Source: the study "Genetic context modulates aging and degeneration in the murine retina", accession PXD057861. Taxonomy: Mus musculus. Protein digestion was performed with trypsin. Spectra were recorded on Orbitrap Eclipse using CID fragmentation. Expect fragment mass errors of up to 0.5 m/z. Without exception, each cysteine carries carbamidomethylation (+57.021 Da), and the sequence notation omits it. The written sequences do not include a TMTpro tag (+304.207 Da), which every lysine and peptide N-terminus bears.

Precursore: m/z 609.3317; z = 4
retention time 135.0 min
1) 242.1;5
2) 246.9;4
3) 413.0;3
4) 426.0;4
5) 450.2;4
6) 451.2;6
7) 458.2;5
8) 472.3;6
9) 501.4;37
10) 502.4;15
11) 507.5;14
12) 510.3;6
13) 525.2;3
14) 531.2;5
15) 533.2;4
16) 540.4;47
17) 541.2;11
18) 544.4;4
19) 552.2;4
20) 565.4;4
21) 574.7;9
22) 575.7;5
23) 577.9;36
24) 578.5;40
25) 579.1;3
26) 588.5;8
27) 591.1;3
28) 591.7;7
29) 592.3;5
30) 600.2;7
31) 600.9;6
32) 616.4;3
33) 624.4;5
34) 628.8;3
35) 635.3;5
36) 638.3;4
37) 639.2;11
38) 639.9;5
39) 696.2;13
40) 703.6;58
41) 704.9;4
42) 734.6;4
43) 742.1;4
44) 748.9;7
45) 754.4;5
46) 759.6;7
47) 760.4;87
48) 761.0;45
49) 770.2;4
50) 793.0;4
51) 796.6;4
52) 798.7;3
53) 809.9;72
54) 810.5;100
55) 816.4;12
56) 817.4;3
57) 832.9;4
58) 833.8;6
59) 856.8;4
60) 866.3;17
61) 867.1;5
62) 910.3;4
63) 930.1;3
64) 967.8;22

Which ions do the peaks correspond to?
501.4 y4 | 616.4 y5 | 816.4 y7 | 639.9 y11 2+ | 565.4 b2 | 696.2 b9 2+ | 760.4 b10 2+ | 809.9 b11 2+ | 866.3 b12 2+ | 967.8 b14 2+ | 703.6 y6 or y12 2+ | 502.4 y4 isotope | 817.4 y7 isotope

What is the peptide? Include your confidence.
LFNLVHQAYEVLSDPQTR
Confidence in the match: very strong, 99%

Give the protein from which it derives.
DnaJ homolog subfamily C member 11 (Dnajc11, Q5U458), residues 58 to 75.

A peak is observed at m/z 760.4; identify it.
Ion b10 2+ is the peak at m/z 760.4: the first 10 residues (LFNLVHQAYE), charge 2+.